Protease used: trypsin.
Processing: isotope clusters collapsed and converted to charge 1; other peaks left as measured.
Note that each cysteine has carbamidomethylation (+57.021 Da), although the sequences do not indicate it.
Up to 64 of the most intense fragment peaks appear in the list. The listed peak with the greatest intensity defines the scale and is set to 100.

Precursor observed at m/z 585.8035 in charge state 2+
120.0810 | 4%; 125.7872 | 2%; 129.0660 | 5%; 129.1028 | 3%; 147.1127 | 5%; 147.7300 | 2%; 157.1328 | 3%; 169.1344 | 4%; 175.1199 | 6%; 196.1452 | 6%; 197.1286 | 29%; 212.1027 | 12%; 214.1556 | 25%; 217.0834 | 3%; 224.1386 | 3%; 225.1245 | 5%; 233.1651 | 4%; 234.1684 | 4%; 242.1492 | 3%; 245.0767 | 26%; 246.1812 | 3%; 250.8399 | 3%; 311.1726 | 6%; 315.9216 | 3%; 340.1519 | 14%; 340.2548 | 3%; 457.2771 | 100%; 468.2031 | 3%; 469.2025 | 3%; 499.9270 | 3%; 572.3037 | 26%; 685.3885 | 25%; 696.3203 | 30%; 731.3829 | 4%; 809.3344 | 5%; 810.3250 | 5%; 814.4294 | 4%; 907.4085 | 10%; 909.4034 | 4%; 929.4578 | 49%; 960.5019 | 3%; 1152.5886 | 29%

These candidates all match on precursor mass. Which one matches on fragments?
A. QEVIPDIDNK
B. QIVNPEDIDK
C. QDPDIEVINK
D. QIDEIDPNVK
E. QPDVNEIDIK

The answer is QIDEIDPNVK, option D. Per candidate, the matched b and y ions number 2 for A, 3 for B, 1 for C, 8 for D and 2 for E.

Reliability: 99%
Fragment matches: 129.1028 = y1-H2O | 147.1127 = y1 | 212.1027 = internal PN | 214.1556 = a2 | 217.0834 = internal DE-CO | 224.1386 = b2-H2O | 225.1245 = b2-NH3 | 242.1492 = b2 | 245.0767 = internal DE | 246.1812 = y2 | 311.1726 = internal PNV | 340.1519 = b3-NH3 | 457.2771 = y4 | 572.3037 = y5 | 685.3885 = y6 | 696.3203 = b6-H2O | 814.4294 = y7 | 907.4085 = b8-H2O | 929.4578 = y8